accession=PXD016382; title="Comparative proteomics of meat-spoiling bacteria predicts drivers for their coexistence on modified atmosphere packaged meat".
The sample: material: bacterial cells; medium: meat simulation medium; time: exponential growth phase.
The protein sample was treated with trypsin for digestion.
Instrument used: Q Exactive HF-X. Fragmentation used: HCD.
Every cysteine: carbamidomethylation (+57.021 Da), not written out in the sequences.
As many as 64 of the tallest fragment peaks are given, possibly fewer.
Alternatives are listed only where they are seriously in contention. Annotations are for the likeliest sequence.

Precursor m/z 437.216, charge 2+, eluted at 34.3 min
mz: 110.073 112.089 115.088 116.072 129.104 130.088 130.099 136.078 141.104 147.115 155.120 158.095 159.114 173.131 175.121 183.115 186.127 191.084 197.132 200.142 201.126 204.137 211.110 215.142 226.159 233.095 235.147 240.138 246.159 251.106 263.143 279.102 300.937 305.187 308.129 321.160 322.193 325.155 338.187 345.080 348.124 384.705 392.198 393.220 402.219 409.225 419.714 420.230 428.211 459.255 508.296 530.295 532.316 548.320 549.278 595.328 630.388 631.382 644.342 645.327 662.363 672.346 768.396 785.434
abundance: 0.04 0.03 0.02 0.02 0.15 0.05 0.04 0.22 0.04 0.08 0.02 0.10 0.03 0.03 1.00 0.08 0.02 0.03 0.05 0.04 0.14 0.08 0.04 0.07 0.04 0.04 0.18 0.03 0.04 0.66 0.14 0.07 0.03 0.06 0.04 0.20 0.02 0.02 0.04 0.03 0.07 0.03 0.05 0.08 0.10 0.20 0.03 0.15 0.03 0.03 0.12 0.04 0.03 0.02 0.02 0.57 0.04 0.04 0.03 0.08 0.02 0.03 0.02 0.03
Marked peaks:
175.121 y(1) +R
246.159 y(2) +A
409.225 y(3) +Y
508.296 y(4) +V
595.328 y(5) +S
279.102 b(2) +DY
158.095 y(1)-NH3
392.198 y(3)-NH3
348.124 b(3)-H2O
251.106 a(2)
428.211 precursor-H2O 2+
235.147 internal-VY-CO
263.143 internal-VY
112.089 immonium R-NH3
136.078 immonium Y
Top hit: DYSVYAR
Certainty: firm, 98%
PTMs: none; Molecular formula: C39H56N10O13; Explained intensity: 58%; Taxon: Carnobacterium maltaromaticum; Precursor neutral mass: 872.417 Da